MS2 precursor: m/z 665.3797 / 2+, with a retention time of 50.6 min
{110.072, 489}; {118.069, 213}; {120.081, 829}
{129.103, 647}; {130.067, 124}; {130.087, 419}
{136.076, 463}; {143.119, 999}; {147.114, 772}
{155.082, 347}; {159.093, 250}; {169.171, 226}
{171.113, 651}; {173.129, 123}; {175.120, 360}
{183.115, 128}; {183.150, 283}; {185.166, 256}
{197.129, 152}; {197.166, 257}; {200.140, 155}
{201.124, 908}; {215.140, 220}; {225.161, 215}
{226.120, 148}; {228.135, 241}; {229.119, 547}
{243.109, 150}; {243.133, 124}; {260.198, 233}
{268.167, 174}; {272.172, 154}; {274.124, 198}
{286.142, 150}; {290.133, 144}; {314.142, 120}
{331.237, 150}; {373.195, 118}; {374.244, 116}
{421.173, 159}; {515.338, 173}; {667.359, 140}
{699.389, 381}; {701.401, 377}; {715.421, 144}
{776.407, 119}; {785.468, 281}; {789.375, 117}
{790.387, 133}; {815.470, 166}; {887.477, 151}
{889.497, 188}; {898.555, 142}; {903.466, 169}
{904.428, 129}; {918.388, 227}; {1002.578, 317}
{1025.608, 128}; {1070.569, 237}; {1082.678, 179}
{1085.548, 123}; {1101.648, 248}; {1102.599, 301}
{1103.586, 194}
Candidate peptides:
1. DIVLDRFPNLK (99%)
Mods: none
Formula: C61H100N16O17
Mass error: -0.3 ppm
Explained intensity: 32%
Precursor neutral mass: 1328.745 Da
Residues whose order the peaks leave open: D1-I2, D5-P8
Peaks accounted for:
120.081,imm(F)
129.103,y_1-H2O+
130.087,y_1-NH3+
147.114,y_1+
201.124,a_2+
229.119,b_2+
260.198,y_2+
374.244,y_3+
889.497,y_7+
1002.578,y_8+
1070.569,b_9+
1101.648,y_9+

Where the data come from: The proteins underwent trypsin digestion. These are HCD spectra.